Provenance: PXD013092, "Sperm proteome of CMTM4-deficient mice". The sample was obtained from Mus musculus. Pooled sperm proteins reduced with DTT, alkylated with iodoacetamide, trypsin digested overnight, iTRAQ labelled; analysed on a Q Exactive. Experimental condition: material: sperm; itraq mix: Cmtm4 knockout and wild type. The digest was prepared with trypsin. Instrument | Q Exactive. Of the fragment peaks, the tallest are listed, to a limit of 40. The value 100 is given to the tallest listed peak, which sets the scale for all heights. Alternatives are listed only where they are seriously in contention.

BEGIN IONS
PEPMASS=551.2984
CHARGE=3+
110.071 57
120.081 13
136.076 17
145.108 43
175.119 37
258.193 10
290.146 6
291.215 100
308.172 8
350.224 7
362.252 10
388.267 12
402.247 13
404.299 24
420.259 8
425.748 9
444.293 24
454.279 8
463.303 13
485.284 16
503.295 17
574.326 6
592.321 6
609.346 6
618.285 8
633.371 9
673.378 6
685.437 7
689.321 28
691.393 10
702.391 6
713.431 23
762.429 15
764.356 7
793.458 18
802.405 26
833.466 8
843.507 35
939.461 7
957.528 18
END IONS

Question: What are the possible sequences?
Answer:
* [iTRAQ4plex]-SGLTPLHLAAQEDR, probability 99%

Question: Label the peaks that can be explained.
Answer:
m/z 175.12: y1
m/z 290.15: y2
m/z 618.29: y5
m/z 689.32: y6
m/z 802.41: y7
m/z 939.46: y8
m/z 402.25: b3
m/z 503.30: b4
m/z 713.43: b6
m/z 425.75: b7 2+
m/z 485.28: b4-H2O
m/z 685.44: a6
m/z 110.07: imm(H)
m/z 145.11: intact tag

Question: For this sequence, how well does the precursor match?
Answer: The computed m/z is 551.3010; the error is therefore -4.7 ppm.

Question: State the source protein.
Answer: Ankyrin-3 (Ank3, G5E8K5), residues 679 to 692.

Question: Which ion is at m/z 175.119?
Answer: That's y1 at m/z 175.119, in other words the last residue (R), charge 1+.